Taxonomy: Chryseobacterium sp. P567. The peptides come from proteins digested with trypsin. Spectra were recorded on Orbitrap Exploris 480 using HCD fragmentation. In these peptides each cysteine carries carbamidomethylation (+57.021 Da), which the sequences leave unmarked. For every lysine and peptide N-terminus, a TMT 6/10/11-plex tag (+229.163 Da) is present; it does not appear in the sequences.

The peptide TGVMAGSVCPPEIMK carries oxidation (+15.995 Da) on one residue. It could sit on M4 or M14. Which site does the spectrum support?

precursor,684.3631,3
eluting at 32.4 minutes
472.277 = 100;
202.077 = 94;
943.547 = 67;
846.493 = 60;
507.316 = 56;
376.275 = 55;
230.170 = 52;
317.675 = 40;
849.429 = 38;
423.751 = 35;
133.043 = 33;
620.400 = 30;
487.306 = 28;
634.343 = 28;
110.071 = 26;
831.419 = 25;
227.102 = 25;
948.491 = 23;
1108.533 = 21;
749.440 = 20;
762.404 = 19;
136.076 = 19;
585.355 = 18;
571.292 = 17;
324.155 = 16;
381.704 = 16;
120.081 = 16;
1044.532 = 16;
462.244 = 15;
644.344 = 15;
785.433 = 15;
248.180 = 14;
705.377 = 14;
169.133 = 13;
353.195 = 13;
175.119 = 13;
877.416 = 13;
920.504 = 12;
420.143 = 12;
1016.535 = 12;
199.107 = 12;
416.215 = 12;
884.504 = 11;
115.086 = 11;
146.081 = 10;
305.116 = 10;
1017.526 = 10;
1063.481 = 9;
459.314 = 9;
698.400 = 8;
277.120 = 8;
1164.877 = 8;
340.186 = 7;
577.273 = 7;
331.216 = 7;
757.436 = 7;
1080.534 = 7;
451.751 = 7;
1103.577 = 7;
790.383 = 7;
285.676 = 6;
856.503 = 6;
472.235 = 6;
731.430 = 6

Site assignment: M4 (TGVM[Oxidation]AGSVCPPEIMK). The ions y6++ at 472.277, y5 at 846.493 and y6 at 943.547 fit M4 and not M14.

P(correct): 0.99
Interpreted peaks: 376.275 is y1 | 507.316 is y2 | 620.400 is y3 | 749.440 is y4 | 846.493 is y5 | 423.751 is y5++ | 943.547 is y6 | 472.277 is y6++ | 1103.577 is y7 | 331.216 is b1 | 487.306 is b3 | 634.343 is b4 | 705.377 is b5 | 762.404 is b6 | 849.429 is b7 | 948.491 is b8 | 1108.533 is b9 | 731.430 is y4-H2O | 698.400 is b6-CH4SO | 785.433 is b7-CH4SO | 831.419 is b7-H2O | 884.504 is b8-CH4SO | 1044.532 is b9-CH4SO | 459.314 is a3 | 920.504 is a8 | 1080.534 is a9 | 199.107 is int PE-CO | 227.102 is int PE | 324.155 is int PPE | 340.186 is int PEI | 133.043 is immonium C(cam) | 230.170 is intact tag